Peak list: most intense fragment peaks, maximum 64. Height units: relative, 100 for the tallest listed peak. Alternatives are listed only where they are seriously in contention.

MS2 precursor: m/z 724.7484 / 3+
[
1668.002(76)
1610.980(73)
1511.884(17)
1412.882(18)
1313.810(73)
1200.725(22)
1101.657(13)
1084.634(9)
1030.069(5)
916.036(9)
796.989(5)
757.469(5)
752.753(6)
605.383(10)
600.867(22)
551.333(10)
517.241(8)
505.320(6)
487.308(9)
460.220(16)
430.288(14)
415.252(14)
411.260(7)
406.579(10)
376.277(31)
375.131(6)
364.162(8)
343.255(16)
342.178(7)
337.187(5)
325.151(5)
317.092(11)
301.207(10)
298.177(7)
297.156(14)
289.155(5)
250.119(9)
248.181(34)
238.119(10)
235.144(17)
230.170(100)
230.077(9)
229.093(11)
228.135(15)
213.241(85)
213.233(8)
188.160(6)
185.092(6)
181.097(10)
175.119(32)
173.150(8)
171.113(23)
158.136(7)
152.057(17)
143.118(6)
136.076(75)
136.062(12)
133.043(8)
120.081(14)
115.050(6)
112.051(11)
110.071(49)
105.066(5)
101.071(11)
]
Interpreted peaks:
y1: 175.12
y6++: 487.31
y7: 1101.66
y7++: 551.33
y8: 1200.73
y8++: 600.87
y9: 1313.81
y10: 1412.88
y11++: 757.47
y12: 1610.98
y13: 1668.00
y14++: 916.04
b2: 171.11
b3: 228.14
b4: 342.18
y7-NH3: 1084.63
y12-H2O++: 796.99
b4-NH3: 325.15
a2: 143.12
int. GG: 115.05
int. GGN: 229.09
int. PTV: 298.18
int. PTVL: 411.26
imm Q: 101.07
imm Y: 136.08
intact tag: 230.17
ID: LGGNYGPTVLVQQEALK(+229.16)R [high]
Formula: C94[13C]4H163N26[15N]O28; Theoretical neutral mass: 2171.2265 Da; Explained intensity: 55%; Protein: Branched-chain-amino-acid aminotransferase, mitochondrial (BCAT2, O15382); Position in protein: 230-247; Organism: Homo sapiens; Measured neutral mass: 2171.223 Da; Residues the ladder does not order: L1-G2, Q13-K17

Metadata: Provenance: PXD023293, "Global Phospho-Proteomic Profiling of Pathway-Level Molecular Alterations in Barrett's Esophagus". The origin of the sample is Homo sapiens. Digestion protease: trypsin. The instrument was Q Exactive HF-X. The peak lists were processed by MaxQuant, which moves fragments of known charge to their 1+ m/z.